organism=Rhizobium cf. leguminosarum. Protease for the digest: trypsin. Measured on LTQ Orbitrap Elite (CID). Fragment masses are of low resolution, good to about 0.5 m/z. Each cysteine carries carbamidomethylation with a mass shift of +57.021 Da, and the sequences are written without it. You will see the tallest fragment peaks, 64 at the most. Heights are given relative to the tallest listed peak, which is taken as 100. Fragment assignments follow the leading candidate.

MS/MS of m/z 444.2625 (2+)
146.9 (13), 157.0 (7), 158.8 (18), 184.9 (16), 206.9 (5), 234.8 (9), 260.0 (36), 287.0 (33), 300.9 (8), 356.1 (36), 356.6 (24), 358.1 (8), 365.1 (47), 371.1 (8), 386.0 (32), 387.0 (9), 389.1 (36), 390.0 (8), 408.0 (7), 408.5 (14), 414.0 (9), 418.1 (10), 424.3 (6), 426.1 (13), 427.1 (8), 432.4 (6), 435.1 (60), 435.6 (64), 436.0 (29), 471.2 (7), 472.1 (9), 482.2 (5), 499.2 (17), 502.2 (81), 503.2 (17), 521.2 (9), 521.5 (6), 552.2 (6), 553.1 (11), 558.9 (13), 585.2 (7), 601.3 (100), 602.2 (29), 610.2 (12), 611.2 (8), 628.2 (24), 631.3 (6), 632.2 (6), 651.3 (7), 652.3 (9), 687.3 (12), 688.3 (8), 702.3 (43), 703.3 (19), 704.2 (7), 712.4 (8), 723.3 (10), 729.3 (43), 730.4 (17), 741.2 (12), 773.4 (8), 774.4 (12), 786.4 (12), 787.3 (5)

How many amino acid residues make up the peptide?
The peptide is 8 residues long.

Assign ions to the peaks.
[(146.9, "y1 +K"), (260.0, "y2 +L"), (389.1, "y3 +E"), (502.2, "y4 +I"), (601.3, "y5 +V"), (729.3, "y6 +Q"), (365.1, "y6++"), (786.4, "y7 +G"), (158.8, "b2 +TG"), (287.0, "b3 +Q"), (386.0, "b4 +V"), (499.2, "b5 +I"), (628.2, "b6 +E"), (741.2, "b7 +L"), (371.1, "y3-H2O"), (712.4, "y6-NH3"), (482.2, "b5-NH3"), (610.2, "b6-H2O"), (723.3, "b7-H2O"), (471.2, "a5"), (435.6, "p-H2O++"), (387.0, "b4 iso1"), (390.0, "y3 iso1"), (503.2, "y4 iso1"), (602.2, "y5 iso1"), (730.4, "y6 iso1"), (787.3, "y7 iso1")]

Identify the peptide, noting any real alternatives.
TGQVIELK [99%]

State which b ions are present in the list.
b2, b3, b4, b5, b6 and b7.

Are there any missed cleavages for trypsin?
Count: 0.

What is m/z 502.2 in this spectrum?
It is y4 at m/z 502.2: the last 4 residues (IELK), charge 1+.

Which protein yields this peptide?
UDP-N-acetylmuramate--L-alanine ligase (murC, A0ABD7PUV0, Rhizobium leguminosarum), residues 269 to 276 (shared; other genes: 1).